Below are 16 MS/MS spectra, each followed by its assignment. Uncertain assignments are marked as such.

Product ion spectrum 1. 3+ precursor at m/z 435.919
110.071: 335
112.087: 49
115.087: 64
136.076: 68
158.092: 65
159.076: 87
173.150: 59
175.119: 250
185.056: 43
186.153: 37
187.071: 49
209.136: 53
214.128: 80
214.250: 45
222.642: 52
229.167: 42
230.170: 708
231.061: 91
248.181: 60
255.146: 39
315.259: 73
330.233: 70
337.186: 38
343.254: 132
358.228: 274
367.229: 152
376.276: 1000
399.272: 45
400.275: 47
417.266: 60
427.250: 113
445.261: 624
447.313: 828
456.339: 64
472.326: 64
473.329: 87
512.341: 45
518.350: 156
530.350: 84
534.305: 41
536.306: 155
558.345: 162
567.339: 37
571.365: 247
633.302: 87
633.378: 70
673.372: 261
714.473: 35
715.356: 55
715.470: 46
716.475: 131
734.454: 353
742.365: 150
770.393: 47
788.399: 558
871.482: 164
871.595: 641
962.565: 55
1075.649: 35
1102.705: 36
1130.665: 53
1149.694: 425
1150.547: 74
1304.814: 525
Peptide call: [TMT6plex]-QSLDDAAK[TMT6plex]
Certainty: very strong, 99%
Molecular formula: C50[13C]8H98N12[15N]2O19 | Matched intensity: 49% | Bonds covered: 7 of 7 | From protein: Desmoplakin (DSP, P15924)
Annotated peaks: 159.076 -> internal-DA-28, 187.071 -> internal-DA, 230.170 -> cleaved tag, 231.061 -> internal-DD, 330.233 -> a1, 358.228 -> b1, 376.276 -> y1, 417.266 -> a2, 427.250 -> b2-18, 445.261 -> b2, 447.313 -> y2, 518.350 -> y3, 530.350 -> a3, 558.345 -> b3, 633.378 -> y4, 673.372 -> b4, 770.393 -> b5-18, 788.399 -> b5

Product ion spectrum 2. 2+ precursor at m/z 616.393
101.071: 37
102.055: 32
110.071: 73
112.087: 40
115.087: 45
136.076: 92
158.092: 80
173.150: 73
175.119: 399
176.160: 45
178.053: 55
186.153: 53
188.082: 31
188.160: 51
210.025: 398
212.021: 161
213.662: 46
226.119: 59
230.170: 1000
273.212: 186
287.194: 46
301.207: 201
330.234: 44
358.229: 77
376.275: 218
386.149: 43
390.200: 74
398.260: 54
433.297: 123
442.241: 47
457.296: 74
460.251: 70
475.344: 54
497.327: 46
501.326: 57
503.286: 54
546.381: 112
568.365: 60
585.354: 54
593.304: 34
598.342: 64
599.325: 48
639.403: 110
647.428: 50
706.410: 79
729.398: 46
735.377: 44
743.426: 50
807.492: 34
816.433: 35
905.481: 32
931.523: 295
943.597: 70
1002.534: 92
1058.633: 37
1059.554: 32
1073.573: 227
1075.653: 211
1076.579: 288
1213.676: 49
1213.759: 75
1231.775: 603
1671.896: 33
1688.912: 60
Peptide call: [TMT6plex]-GAVQTGLK[TMT6plex]
Certainty: strong, 90%
Molecular formula: C49[13C]8H100N12[15N]2O15 | Matched intensity: 33% | Bonds covered: 7 of 7 | From protein: Perilipin-4 (PLIN4, Q96Q06)
Annotated peaks: 101.071 -> Q immonium, 230.170 -> cleaved tag, 287.194 -> b1, 330.234 -> a2, 358.229 -> b2, 376.275 -> y1, 457.296 -> b3, 546.381 -> y3, 585.354 -> b4, 647.428 -> y4, 743.426 -> b6, 1231.775 -> prec

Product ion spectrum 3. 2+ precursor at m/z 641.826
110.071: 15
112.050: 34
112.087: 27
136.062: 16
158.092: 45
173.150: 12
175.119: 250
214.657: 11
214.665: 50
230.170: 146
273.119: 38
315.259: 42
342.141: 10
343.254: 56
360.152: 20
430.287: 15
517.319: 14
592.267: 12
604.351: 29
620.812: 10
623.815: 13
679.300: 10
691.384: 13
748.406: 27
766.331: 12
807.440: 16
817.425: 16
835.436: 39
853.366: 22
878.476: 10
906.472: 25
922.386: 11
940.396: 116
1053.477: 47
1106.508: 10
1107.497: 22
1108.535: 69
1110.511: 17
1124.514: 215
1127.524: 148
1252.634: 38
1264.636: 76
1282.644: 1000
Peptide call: [TMT6plex]-LSSSSGSASDR
Certainty: very strong, 99%
Molecular formula: C47[13C]4H88N15[15N]O22 | Matched intensity: 74% | Bonds covered: 9 of 10 | From protein: Protein FAM83A (FAM83A, Q86UY5)
Annotated peaks: 112.087 -> R-17 immonium, 158.092 -> y1-17, 175.119 -> y1, 230.170 -> cleaved tag, 273.119 -> y2-17, 315.259 -> a1, 343.254 -> b1, 360.152 -> y3-17, 430.287 -> b2, 517.319 -> b3, 592.267 -> y6, 604.351 -> b4, 679.300 -> y7, 691.384 -> b5, 748.406 -> b6, 766.331 -> y8, 807.440 -> a7, 817.425 -> b7-18, 835.436 -> b7, 853.366 -> y9, 878.476 -> a8, 906.472 -> b8, 922.386 -> y10-18, 940.396 -> y10, 1108.535 -> b10, 1282.644 -> prec

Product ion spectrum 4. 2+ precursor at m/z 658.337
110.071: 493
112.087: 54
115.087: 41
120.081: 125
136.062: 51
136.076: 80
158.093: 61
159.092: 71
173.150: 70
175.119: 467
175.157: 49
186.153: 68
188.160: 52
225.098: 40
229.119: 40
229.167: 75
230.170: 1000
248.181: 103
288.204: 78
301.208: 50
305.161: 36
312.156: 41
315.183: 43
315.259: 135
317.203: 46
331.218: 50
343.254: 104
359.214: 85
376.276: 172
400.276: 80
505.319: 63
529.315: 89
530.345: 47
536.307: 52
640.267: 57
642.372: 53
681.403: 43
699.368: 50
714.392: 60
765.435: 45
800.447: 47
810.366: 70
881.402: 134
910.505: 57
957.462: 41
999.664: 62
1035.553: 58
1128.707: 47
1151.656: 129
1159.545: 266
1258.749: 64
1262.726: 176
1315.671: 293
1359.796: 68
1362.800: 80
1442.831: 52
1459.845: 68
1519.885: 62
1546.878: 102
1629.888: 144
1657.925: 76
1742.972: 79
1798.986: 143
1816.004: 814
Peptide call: [TMT6plex]-EYC[Carbamidomethyl]QAIFR
Certainty: strong, 90%
Molecular formula: C56[13C]4H91N14[15N]O16S | Matched intensity: 33% | Bonds covered: 4 of 7 | From protein: Reversion-inducing cysteine-rich protein with Kazal motifs (RECK, O95980)
Annotated peaks: 112.087 -> R-17 immonium, 120.081 -> F immonium, 136.076 -> Y immonium, 158.093 -> y1-17, 175.119 -> y1, 230.170 -> cleaved tag, 305.161 -> y2-17, 331.218 -> a1, 359.214 -> b1, 810.366 -> b4, 881.402 -> b5, 957.462 -> y7, 1315.671 -> prec

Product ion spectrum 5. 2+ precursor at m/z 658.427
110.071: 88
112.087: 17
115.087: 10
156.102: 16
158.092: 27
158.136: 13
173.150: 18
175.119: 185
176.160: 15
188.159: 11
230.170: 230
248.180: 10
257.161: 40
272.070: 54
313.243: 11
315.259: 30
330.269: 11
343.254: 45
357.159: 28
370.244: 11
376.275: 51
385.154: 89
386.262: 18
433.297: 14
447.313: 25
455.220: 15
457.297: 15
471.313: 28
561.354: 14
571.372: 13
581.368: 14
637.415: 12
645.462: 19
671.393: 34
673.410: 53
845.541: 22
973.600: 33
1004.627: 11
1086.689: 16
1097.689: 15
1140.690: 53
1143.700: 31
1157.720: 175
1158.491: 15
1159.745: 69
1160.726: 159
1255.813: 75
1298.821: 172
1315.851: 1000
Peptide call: [TMT6plex]-LQAEIK[TMT6plex]R
Certainty: moderate, 80%
Annotated peaks: 112.087 -> R-17 immonium, 158.092 -> y1-17, 175.119 -> y1, 230.170 -> cleaved tag, 315.259 -> a1, 343.254 -> b1, 471.313 -> b2, 571.372 -> b6^2, 645.462 -> y3, 671.393 -> b4, 845.541 -> y5, 973.600 -> y6, 1315.851 -> prec

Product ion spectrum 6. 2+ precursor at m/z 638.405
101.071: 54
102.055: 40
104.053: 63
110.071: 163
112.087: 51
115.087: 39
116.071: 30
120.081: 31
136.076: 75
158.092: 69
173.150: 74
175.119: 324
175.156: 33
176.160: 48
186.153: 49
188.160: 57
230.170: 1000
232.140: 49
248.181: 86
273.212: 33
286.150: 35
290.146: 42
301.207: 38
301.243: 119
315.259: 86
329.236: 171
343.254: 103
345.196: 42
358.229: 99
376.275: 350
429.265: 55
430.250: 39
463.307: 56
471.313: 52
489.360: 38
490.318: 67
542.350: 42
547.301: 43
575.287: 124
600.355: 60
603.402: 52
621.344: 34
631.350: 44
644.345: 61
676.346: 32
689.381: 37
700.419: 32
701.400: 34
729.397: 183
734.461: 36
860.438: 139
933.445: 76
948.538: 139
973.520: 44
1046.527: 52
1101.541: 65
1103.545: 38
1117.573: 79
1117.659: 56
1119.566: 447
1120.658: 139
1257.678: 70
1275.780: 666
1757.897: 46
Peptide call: [TMT6plex]-QALASISK[TMT6plex]
Certainty: moderate, 80%
Alternatives: [TMT6plex]-QIALGTSK[TMT6plex] (very weak, 10%)
Different peptides fit this precursor.
Annotated peaks (first sequence): 101.071 -> Q immonium, 230.170 -> cleaved tag, 358.229 -> b1, 376.275 -> y1, 429.265 -> b2, 463.307 -> y2, 542.350 -> b3, 700.419 -> b5, 734.461 -> y5

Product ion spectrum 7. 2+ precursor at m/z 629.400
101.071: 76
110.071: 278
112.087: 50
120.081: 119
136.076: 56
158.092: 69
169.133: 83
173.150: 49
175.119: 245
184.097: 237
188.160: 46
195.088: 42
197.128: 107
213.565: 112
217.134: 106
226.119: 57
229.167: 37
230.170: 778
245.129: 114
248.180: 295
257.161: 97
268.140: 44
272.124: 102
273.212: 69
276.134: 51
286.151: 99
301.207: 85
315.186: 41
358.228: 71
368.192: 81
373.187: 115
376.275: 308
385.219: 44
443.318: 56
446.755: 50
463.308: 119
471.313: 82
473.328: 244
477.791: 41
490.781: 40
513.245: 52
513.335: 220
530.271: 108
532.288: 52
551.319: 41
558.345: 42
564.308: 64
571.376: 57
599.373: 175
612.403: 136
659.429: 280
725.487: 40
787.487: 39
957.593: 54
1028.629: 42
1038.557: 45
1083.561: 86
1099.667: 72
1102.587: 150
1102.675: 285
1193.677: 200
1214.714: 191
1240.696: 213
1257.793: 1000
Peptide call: [TMT6plex]-AGLQPVSK[TMT6plex]
Certainty: very strong, 99%
Molecular formula: C51[13C]8H102N12[15N]2O15 | Matched intensity: 39% | Bonds covered: 6 of 7 | From protein: Nucleic acid dioxygenase ALKBH1 (ALKBH1, Q13686)
Annotated peaks: 101.071 -> Q immonium, 230.170 -> cleaved tag, 273.212 -> a1, 301.207 -> b1, 358.228 -> b2, 376.275 -> y1, 443.318 -> a3, 463.308 -> y2, 471.313 -> b3, 571.376 -> a4, 599.373 -> b4, 659.429 -> y4, 787.487 -> y5, 957.593 -> y7, 1257.793 -> prec

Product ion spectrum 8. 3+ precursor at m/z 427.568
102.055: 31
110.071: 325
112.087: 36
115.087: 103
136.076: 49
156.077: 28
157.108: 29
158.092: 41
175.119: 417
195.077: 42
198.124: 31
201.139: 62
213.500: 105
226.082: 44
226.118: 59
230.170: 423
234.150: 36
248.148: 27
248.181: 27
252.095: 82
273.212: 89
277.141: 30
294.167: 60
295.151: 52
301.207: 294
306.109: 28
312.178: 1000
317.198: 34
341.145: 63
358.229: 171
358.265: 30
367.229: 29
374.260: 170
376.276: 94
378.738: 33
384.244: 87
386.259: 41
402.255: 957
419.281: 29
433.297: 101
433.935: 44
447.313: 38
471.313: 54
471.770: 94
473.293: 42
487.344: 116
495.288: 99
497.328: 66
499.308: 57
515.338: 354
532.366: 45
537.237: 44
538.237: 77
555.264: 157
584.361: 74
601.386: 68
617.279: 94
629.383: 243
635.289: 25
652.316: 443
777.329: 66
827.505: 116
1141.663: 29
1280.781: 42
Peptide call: [TMT6plex]-ATINPQDHR
Certainty: very strong, 99%
Molecular formula: C51[13C]4H90N17[15N]O17 | Matched intensity: 72% | Bonds covered: 7 of 8 | From protein: AMP deaminase 3 (AMPD3, Q01432)
Annotated peaks: 110.071 -> H immonium, 112.087 -> R-17 immonium, 157.108 -> y1-18, 158.092 -> y1-17, 175.119 -> y1, 198.124 -> internal-PQ-28, 226.118 -> internal-PQ, 230.170 -> cleaved tag, 273.212 -> a1, 294.167 -> y2-18, 295.151 -> y2-17, 301.207 -> b1, 312.178 -> y2, 341.145 -> internal-PQD, 374.260 -> a2, 384.244 -> b2-18, 402.255 -> b2, 487.344 -> a3, 497.328 -> b3-18, 515.338 -> b3, 538.237 -> y4-17, 555.264 -> y4, 601.386 -> a4, 629.383 -> b4, 635.289 -> y5-17, 652.316 -> y5

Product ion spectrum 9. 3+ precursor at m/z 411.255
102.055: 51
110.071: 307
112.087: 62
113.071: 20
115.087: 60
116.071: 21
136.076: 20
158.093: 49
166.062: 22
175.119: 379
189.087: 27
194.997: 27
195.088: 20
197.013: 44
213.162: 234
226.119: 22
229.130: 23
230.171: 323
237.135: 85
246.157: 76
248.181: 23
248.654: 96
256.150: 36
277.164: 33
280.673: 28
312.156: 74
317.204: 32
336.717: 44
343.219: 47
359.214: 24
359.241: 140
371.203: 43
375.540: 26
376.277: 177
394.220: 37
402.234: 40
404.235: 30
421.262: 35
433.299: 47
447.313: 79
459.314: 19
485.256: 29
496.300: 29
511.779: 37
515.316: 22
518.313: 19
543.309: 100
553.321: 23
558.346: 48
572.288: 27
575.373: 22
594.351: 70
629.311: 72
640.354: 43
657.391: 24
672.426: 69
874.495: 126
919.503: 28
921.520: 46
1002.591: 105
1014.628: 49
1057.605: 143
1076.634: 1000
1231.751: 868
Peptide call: [TMT6plex]-SSRPQAK[TMT6plex]
Certainty: strong, 90%
Molecular formula: C47[13C]8H96N14[15N]2O15 | Matched intensity: 32% | Bonds covered: 6 of 6 | From protein: Coiled-coil domain-containing protein 9 (CCDC9, Q9Y3X0)
Annotated peaks: 112.087 -> R-17 immonium, 230.171 -> cleaved tag, 280.673 -> b3^2, 317.204 -> b1, 336.717 -> y4^2, 376.277 -> y1, 404.235 -> b2, 447.313 -> y2, 543.309 -> b3-17, 558.346 -> y3-17, 575.373 -> y3, 657.391 -> b4, 672.426 -> y4, 1231.751 -> prec

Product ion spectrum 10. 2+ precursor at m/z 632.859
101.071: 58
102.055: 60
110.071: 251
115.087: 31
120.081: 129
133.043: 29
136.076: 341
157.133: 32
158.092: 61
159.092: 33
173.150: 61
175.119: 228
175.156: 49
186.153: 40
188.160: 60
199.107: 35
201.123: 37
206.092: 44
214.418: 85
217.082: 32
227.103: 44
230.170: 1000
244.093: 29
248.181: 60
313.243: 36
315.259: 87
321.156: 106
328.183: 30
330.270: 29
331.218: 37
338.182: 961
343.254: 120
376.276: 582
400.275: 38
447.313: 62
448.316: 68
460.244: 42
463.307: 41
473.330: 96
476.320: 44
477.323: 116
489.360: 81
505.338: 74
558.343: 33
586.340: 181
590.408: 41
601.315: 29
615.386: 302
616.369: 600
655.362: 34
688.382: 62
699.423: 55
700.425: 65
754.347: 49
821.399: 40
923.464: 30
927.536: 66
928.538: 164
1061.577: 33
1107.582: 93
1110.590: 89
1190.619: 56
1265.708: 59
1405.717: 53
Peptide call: [TMT6plex]-LGGEILDYR
Certainty: very strong, 99%
Molecular formula: C54[13C]4H94N13[15N]O17 | Matched intensity: 44% | Bonds covered: 6 of 8 | From protein: Actin-binding LIM protein 2 (ABLIM2, Q6H8Q1)
Annotated peaks: 102.055 -> E immonium, 136.076 -> Y immonium, 158.092 -> y1-17, 175.119 -> y1, 230.170 -> cleaved tag, 244.093 -> internal-GGE, 315.259 -> a1, 321.156 -> y2-17, 338.182 -> y2, 343.254 -> b1, 400.275 -> b2, 558.343 -> a4, 586.340 -> b4, 699.423 -> b5, 927.536 -> b7

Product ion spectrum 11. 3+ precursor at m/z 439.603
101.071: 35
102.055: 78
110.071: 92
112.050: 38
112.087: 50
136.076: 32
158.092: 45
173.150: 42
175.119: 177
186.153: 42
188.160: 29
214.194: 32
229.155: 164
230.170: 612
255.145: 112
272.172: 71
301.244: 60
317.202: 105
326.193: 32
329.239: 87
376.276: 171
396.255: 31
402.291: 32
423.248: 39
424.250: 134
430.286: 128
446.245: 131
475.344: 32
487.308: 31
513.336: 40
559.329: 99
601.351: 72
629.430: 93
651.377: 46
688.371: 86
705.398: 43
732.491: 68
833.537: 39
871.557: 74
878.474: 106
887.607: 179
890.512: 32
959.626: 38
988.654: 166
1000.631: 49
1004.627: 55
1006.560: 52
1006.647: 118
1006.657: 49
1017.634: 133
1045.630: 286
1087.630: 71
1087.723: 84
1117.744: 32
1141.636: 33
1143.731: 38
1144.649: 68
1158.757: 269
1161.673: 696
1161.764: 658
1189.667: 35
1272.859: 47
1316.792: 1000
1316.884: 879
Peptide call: [TMT6plex]-SELEK[TMT6plex]PR
Certainty: very strong, 99%
Molecular formula: C52[13C]8H103N13[15N]2O17 | Matched intensity: 37% | Bonds covered: 6 of 6 | From protein: Sister chromatid cohesion protein PDS5 homolog B (PDS5B, Q9NTI5)
Annotated peaks: 102.055 -> E immonium, 112.087 -> R-17 immonium, 158.092 -> y1-17, 175.119 -> y1, 230.170 -> cleaved tag, 255.145 -> y2-17, 272.172 -> y2, 317.202 -> b1, 446.245 -> b2, 559.329 -> b3, 629.430 -> y3, 688.371 -> b4, 871.557 -> y5, 1017.634 -> a5, 1045.630 -> b5, 1316.792 -> prec

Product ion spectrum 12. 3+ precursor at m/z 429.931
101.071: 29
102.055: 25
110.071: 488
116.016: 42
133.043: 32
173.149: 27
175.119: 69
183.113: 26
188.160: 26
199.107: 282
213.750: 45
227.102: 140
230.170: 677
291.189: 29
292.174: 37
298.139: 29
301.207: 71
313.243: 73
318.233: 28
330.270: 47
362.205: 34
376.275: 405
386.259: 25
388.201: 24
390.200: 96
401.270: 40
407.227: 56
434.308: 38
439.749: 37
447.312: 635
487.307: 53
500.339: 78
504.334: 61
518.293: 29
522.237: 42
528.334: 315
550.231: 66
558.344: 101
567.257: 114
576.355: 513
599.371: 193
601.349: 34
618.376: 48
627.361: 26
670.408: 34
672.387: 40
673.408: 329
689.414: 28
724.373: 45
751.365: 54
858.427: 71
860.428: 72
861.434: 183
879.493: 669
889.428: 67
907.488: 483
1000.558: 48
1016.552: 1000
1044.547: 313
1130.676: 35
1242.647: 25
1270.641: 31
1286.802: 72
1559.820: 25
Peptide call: [TMT6plex]-AQVAANQK[TMT6plex]
Certainty: very strong, 99%
Molecular formula: C50[13C]8H100N14[15N]2O16 | Matched intensity: 24% | Bonds covered: 6 of 7 | From protein: 5-oxoprolinase (OPLAH, O14841)
Annotated peaks: 101.071 -> Q immonium, 230.170 -> cleaved tag, 301.207 -> b1, 376.275 -> y1, 401.270 -> a2, 487.307 -> y2-17, 500.339 -> a3, 504.334 -> y2, 528.334 -> b3, 599.371 -> b4, 601.349 -> y3-17, 618.376 -> y3, 670.408 -> b5, 672.387 -> y4-17, 689.414 -> y4

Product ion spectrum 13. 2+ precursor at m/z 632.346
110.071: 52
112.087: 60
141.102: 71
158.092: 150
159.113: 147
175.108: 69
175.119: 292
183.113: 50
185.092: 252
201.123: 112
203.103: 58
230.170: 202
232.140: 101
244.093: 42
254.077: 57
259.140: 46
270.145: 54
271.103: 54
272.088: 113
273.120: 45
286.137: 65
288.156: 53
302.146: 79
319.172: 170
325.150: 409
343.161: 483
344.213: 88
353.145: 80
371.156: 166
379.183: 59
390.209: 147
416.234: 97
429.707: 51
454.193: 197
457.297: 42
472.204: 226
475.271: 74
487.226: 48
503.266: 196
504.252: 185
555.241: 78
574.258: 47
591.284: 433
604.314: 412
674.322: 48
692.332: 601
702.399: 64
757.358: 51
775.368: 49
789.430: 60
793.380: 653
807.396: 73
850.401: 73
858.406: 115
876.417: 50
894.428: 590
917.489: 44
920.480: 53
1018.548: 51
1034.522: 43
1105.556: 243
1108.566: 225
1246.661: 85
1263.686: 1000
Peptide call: [TMT6plex]-NLSSASQATR
Certainty: strong, 90%
Molecular formula: C48[13C]4H91N16[15N]O19 | Matched intensity: 22% | Bonds covered: 6 of 9 | From protein: Plakophilin-3 (PKP3, Q9Y446)
Annotated peaks: 112.087 -> R-17 immonium, 158.092 -> y1-17, 175.119 -> y1, 230.170 -> cleaved tag, 259.140 -> y2-17, 344.213 -> b1, 457.297 -> b2, 702.399 -> b5, 789.430 -> b6, 807.396 -> y8, 917.489 -> b7, 920.480 -> y9, 1263.686 -> prec

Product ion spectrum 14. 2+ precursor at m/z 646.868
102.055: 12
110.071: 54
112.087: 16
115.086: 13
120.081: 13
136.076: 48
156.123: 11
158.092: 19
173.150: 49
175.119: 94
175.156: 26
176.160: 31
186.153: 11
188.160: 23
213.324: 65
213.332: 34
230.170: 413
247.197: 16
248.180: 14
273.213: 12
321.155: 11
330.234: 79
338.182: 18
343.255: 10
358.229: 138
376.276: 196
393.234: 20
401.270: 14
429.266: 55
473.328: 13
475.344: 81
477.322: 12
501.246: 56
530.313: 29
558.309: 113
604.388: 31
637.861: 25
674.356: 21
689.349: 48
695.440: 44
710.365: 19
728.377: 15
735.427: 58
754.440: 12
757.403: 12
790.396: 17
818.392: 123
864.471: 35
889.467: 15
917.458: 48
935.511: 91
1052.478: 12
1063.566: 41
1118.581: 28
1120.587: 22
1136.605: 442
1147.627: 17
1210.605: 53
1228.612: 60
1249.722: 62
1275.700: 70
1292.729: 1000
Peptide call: [TMT6plex]-QAEMEVK[TMT6plex]
Certainty: very strong, 99%
Molecular formula: C50[13C]8H99N11[15N]2O17S | Matched intensity: 62% | Bonds covered: 6 of 6 | From protein: UBX domain-containing protein 4 (UBXN4, Q92575)
Annotated peaks: 102.055 -> E immonium, 230.170 -> cleaved tag, 330.234 -> a1, 358.229 -> b1, 376.276 -> y1, 401.270 -> a2, 429.266 -> b2, 475.344 -> y2, 530.313 -> a3, 558.309 -> b3, 604.388 -> y3, 637.861 -> prec-18^2, 689.349 -> b4, 735.427 -> y4, 790.396 -> a5, 818.392 -> b5, 864.471 -> y5, 889.467 -> a6, 917.458 -> b6, 935.511 -> y6, 1292.729 -> prec

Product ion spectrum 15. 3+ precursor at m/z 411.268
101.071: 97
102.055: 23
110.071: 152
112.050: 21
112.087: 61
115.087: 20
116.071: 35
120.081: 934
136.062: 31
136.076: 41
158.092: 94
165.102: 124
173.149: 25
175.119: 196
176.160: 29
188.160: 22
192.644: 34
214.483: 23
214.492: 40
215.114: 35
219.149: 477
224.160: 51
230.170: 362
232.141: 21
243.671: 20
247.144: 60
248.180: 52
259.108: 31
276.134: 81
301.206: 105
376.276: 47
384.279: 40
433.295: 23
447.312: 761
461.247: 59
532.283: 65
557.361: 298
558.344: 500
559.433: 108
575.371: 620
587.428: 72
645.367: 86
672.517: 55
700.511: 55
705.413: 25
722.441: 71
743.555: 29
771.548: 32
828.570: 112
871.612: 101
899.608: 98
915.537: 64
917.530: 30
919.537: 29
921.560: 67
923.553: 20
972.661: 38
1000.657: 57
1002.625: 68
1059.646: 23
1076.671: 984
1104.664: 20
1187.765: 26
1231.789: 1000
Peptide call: [TMT6plex]-K[TMT6plex]LAGATGR
Certainty: strong, 90%
Molecular formula: C48[13C]8H100N14[15N]2O14 | Matched intensity: 30% | Bonds covered: 7 of 7 | From protein: Peroxisomal 2,4-dienoyl-CoA reductase [(3E)-enoyl-CoA-producing] (DECR2, Q9NUI1)
Annotated peaks: 112.087 -> R-17 immonium, 158.092 -> y1-17, 175.119 -> y1, 215.114 -> y2-17, 230.170 -> cleaved tag, 232.141 -> y2, 461.247 -> y5, 532.283 -> y6, 559.433 -> a1, 587.428 -> b1, 645.367 -> y7, 672.517 -> a2, 700.511 -> b2, 743.555 -> a3, 771.548 -> b3, 828.570 -> b4, 871.612 -> a5, 899.608 -> b5, 972.661 -> a6, 1000.657 -> b6, 1231.789 -> prec

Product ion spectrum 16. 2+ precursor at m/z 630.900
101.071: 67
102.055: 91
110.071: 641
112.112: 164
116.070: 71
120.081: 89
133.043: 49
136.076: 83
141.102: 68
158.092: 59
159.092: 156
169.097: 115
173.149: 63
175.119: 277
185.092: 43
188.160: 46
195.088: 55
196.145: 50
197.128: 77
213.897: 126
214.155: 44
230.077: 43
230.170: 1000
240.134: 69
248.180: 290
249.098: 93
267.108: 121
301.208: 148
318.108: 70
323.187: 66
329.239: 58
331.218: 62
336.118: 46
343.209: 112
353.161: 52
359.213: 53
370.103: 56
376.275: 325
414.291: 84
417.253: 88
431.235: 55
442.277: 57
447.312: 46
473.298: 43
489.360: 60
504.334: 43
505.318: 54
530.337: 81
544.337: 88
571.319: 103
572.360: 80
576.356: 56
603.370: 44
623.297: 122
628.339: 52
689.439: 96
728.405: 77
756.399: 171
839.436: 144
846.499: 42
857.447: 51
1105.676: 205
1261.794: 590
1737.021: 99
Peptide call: [TMT6plex]-AIASIAEK[TMT6plex]
Certainty: strong, 85%
Molecular formula: C51[13C]8H103N11[15N]2O16 | Matched intensity: 25% | Bonds covered: 6 of 7
Annotated peaks: 102.055 -> E immonium, 230.170 -> cleaved tag, 301.208 -> b1, 376.275 -> y1, 414.291 -> b2, 505.318 -> y2, 572.360 -> b4, 576.356 -> y3, 689.439 -> y4

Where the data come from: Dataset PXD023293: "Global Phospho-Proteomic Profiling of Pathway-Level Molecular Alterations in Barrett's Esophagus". Organism of origin: Homo sapiens. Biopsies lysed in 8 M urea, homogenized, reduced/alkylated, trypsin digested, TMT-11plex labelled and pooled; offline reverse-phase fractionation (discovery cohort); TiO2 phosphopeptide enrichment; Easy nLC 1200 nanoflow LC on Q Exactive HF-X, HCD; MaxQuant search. Digestion of the proteins employed trypsin. Acquisition instrument: Q Exactive HF-X. Charge deconvolution was applied to those fragments whose charge was readable.